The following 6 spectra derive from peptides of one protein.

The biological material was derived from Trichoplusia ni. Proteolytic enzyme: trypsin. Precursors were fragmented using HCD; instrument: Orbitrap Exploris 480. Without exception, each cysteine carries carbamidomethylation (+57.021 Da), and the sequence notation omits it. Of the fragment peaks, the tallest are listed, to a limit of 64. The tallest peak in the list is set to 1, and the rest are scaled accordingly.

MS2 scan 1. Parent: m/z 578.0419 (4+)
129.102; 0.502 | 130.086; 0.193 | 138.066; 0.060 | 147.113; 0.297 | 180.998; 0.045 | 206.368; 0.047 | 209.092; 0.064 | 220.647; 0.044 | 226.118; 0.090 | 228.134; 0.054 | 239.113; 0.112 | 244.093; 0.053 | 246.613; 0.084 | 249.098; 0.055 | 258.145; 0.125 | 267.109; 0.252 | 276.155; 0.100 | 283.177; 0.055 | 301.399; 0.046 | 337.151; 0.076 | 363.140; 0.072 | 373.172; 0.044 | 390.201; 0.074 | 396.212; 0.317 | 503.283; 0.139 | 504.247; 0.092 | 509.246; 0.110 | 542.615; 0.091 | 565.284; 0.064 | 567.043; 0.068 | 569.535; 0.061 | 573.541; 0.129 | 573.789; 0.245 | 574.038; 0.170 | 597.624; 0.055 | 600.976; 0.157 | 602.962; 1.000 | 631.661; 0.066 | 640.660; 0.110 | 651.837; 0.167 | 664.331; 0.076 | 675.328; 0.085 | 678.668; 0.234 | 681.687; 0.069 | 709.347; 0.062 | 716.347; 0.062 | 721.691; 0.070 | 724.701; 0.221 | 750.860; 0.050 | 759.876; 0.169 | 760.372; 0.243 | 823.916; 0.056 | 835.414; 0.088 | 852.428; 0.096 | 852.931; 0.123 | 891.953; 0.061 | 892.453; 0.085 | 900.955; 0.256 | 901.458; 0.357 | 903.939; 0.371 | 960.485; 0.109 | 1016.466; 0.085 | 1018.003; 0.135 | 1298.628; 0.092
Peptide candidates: {"HENKPGKTDQERTLGDINEK": "very high, 99%"}
Ions assigned:
129.10	y1-H2O
130.09	y1-NH3
147.11	y1
228.13	IN internal
239.11	a2
244.09	EN internal
246.61	b4-NH3²⁺
249.10	b2-H2O
258.15	y2-H2O
267.11	b2
276.16	y2
283.18	KPG internal
363.14	b3-H2O
373.17	y3-NH3
390.20	y3
396.21	b7²⁺
503.28	y4
504.25	b9²⁺
509.25	b4
573.54	precursor-H2O⁴⁺
573.79	precursor-NH3⁴⁺
574.04	precursor-NH3⁴⁺ isotope
600.98	y16³⁺
602.96	b16³⁺
640.66	b17³⁺
651.84	y11²⁺
675.33	y6
678.67	b18³⁺
681.69	y18³⁺
709.35	y12²⁺
721.69	b19³⁺
724.70	y19³⁺
750.86	y13-H2O²⁺
759.88	y13²⁺
760.37	y13²⁺ isotope
823.92	y14²⁺
852.43	y15²⁺
852.93	y15²⁺ isotope
891.95	y16-H2O²⁺
892.45	b8
900.96	y16²⁺
901.46	y16²⁺ isotope
903.94	b16²⁺
960.49	b17²⁺

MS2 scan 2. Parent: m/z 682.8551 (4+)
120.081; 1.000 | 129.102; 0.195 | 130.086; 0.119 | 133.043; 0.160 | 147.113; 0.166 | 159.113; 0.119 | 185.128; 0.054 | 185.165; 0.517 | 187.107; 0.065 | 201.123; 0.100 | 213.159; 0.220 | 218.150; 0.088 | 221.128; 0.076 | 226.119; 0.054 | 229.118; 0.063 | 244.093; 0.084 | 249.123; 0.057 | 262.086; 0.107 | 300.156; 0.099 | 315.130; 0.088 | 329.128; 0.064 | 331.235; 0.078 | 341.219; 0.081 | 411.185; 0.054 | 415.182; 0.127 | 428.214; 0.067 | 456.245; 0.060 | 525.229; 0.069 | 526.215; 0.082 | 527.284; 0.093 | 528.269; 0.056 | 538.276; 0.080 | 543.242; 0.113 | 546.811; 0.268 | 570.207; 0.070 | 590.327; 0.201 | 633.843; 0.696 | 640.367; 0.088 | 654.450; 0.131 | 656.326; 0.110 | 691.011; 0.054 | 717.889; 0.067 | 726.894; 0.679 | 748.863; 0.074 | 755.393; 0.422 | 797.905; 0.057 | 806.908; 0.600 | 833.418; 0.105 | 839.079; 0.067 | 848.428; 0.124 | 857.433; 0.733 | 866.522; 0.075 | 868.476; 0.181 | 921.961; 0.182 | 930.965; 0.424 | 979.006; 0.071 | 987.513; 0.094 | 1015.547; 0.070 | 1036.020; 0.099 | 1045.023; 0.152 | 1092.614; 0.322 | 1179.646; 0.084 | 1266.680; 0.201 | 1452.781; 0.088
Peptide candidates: {"VLQDALDIFTCSVSSPEHRLELAK": "very high, 99%"}
Ions assigned:
120.08	imm F
129.10	y1-H2O
130.09	y1-NH3
133.04	imm C(cam)
147.11	y1
159.11	SV-CO internal
185.13	AL internal
185.17	a2
187.11	SV internal
201.12	y2-NH3
213.16	b2
218.15	y2
221.13	FT-CO internal
229.12	LD internal
244.09	QD internal
249.12	FT internal
262.09	TC internal
300.16	DAL internal
315.13	QDA internal
331.24	y3
341.22	b3
415.18	DALD internal
428.21	LQDA internal
456.25	b4
527.28	b5
538.28	y14³⁺
546.81	y9²⁺
590.33	y10²⁺
633.84	y11²⁺
640.37	b6
717.89	y13-H2O²⁺
726.89	y13²⁺
755.39	b7
797.91	y14-H2O²⁺
806.91	y14²⁺
848.43	y15-H2O²⁺
857.43	y15²⁺
866.52	y7
868.48	b8
921.96	y16-H2O²⁺
930.97	y16²⁺
987.51	y17²⁺
1015.55	b9
1036.02	y18-H2O²⁺
1045.02	y18²⁺
1092.61	y9
1179.65	y10
1266.68	y11
1452.78	y13

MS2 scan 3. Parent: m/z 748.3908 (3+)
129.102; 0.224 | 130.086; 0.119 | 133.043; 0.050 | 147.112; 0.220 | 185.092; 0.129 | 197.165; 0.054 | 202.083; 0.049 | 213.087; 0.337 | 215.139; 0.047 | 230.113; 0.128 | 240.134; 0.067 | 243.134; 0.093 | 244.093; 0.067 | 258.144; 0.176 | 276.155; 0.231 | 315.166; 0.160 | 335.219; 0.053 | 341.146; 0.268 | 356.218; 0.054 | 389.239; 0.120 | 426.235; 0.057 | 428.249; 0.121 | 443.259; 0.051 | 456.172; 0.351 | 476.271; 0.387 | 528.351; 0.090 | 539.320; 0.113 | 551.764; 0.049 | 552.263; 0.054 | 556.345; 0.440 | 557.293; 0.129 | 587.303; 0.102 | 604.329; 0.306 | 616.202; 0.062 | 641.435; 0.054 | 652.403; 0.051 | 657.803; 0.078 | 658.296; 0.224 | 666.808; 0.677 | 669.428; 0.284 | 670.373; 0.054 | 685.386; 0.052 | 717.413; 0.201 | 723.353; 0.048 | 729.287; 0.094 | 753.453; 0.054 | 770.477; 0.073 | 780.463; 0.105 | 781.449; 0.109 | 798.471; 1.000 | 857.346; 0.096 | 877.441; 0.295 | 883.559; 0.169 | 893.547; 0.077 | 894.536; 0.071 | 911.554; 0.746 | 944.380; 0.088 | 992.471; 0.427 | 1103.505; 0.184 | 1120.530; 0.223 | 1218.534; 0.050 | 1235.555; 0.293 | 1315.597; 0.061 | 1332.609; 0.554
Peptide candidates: {"KLSNILEIPDQDCLQSIEK": "very high, 99%"}
Ions assigned:
129.10	y1-H2O
130.09	y1-NH3
133.04	imm C(cam)
147.11	y1
185.09	PD-CO internal
202.08	SN internal
213.09	PD internal
215.14	LE-CO internal
243.13	LE internal
244.09	DQ internal
258.14	y2-H2O
276.16	y2
315.17	LSN internal
335.22	b6²⁺
341.15	PDQ internal
356.22	ILE internal
389.24	y3
426.24	b4-NH3
428.25	LSNI internal
443.26	b4
456.17	PDQD internal
476.27	y4
528.35	a5
539.32	b5-NH3
551.76	y9-H2O²⁺
552.26	y9-H2O²⁺ isotope
556.35	b5
587.30	y5-NH3
604.33	y5
616.20	PDQDC internal
641.44	a6
652.40	b6-NH3
657.80	y11-H2O²⁺
658.30	y11-NH3²⁺
666.81	y11²⁺
669.43	b6
717.41	y6
723.35	y12²⁺
729.29	PDQDCL internal
770.48	a7
780.46	b7-H2O
781.45	b7-NH3
798.47	b7
877.44	y7
883.56	a8
893.55	b8-H2O
894.54	b8-NH3
911.55	b8
992.47	y8
1103.51	y9-NH3
1120.53	y9
1218.53	y10-NH3
1235.56	y10
1332.61	y11

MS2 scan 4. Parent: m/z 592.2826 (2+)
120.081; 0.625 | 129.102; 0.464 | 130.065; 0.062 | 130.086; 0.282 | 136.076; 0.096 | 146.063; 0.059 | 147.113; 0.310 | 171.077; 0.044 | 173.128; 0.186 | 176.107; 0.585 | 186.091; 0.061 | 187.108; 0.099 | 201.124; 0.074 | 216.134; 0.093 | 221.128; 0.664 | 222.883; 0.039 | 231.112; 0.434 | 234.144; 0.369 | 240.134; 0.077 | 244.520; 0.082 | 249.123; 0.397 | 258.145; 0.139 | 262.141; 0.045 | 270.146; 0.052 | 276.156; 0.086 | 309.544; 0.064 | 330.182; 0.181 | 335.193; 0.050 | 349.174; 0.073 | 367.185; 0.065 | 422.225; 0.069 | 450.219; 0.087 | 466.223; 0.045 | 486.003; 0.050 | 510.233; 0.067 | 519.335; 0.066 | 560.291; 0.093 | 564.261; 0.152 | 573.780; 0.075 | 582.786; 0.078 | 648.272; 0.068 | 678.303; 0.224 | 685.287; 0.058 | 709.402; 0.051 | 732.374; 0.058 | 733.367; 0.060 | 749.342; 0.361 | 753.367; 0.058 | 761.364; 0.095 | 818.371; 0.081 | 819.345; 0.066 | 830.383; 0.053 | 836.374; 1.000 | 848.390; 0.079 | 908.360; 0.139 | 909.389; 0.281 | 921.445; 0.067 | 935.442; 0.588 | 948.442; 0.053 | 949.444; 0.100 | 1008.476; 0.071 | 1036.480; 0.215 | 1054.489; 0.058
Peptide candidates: {"FTVSANNTDSK": "very high, 99%"}
Ions assigned:
120.08	imm F
129.10	y1-H2O
130.09	y1-NH3
147.11	y1
173.13	TV-CO internal
187.11	VS internal
201.12	TV internal
216.13	y2-H2O
221.13	a2
231.11	b2-H2O
234.14	y2
240.13	VSA-H2O internal
249.12	b2
258.15	VSA internal
330.18	b3-H2O
349.17	y3
450.22	y4
510.23	y10-NH3²⁺
564.26	y5
678.30	y6
749.34	y7
818.37	b8-NH3
819.35	y8-NH3
836.37	y8
935.44	y9
1036.48	y10

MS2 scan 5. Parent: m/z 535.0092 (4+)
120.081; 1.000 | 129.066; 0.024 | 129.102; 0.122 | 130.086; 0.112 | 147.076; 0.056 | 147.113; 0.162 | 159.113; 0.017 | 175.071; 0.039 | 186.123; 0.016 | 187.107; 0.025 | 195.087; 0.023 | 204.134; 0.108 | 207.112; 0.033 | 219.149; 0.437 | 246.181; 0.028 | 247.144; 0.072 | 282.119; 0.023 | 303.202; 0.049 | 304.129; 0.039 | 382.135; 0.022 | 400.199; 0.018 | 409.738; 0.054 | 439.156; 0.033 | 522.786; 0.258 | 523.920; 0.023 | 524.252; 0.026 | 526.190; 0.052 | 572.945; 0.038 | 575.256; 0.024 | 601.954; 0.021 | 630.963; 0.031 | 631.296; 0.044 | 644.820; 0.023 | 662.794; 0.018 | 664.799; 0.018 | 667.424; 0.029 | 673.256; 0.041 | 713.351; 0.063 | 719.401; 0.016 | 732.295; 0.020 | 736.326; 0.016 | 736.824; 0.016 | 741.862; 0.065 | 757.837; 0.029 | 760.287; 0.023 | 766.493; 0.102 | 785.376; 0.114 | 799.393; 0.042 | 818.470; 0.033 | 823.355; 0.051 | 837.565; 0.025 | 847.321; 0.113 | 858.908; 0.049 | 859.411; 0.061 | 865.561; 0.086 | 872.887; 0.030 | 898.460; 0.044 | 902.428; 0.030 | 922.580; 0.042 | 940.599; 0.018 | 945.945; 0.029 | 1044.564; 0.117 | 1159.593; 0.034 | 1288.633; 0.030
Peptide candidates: {"FVSSFSGHEDPEVRWMVK": "very high, 99%"}
Ions assigned:
120.08	imm F
129.10	y1-H2O
130.09	y1-NH3
147.08	SS-CO internal
147.11	y1
159.11	VS-CO internal
175.07	SS internal
187.11	VS internal
195.09	GH internal
219.15	a2
246.18	y2
247.14	b2
282.12	SGH internal
382.14	HED internal
409.74	y6²⁺
439.16	GHED internal
522.79	y8²⁺
523.92	y13³⁺
524.25	y13³⁺ isotope
572.95	y14³⁺
601.95	y15³⁺
630.96	y16³⁺
631.30	y16³⁺ isotope
644.82	y10²⁺
713.35	y11²⁺
719.40	y5
741.86	y12²⁺
785.38	y13²⁺
799.39	PEVRWM internal
818.47	y6
858.91	y14²⁺
859.41	y14²⁺ isotope
902.43	y15²⁺
945.95	y16²⁺
1044.56	y8
1159.59	y9
1288.63	y10

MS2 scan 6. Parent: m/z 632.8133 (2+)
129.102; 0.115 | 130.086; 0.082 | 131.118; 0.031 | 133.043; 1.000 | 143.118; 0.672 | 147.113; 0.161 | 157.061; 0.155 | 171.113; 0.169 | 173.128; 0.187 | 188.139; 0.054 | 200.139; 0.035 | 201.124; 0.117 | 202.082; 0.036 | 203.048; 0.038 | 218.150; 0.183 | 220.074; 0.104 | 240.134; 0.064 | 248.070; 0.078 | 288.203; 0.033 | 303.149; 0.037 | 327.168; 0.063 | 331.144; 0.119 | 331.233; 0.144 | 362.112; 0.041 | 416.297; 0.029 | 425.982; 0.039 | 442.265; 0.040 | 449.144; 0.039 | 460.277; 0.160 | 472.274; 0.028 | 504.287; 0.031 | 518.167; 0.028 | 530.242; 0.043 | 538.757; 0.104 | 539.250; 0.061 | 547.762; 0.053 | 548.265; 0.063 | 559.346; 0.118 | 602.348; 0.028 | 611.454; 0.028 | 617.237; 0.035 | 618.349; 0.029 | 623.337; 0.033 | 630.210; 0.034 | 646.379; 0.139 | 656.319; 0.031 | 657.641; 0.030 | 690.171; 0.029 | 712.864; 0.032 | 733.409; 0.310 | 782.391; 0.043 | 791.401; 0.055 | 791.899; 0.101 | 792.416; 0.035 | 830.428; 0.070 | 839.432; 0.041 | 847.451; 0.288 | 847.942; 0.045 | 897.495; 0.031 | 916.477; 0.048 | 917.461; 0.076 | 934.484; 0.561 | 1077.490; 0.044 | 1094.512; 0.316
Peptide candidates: {"GLCSNSSVELAK": "very high, 99%"}
Ions assigned:
129.10	y1-H2O
130.09	y1-NH3
133.04	imm C(cam)
143.12	a2
147.11	y1
171.11	b2
200.14	y2-H2O
201.12	y2-NH3
202.08	SN internal
218.15	y2
220.07	CS-CO internal
248.07	CS internal
303.15	a3
331.14	b3
331.23	y3
362.11	CSN internal
442.27	y4-H2O
449.14	CSNS internal
460.28	y4
538.76	y10-H2O²⁺
539.25	y10-NH3²⁺
547.76	y10²⁺
548.27	y10²⁺ isotope
559.35	y5
646.38	y6
733.41	y7
830.43	y8-NH3
847.45	y8
916.48	y9-H2O
917.46	y9-NH3
934.48	y9
1077.49	y10-NH3
1094.51	y10

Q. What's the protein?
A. Midasin (LOC113494871, A0A7E5VLK3).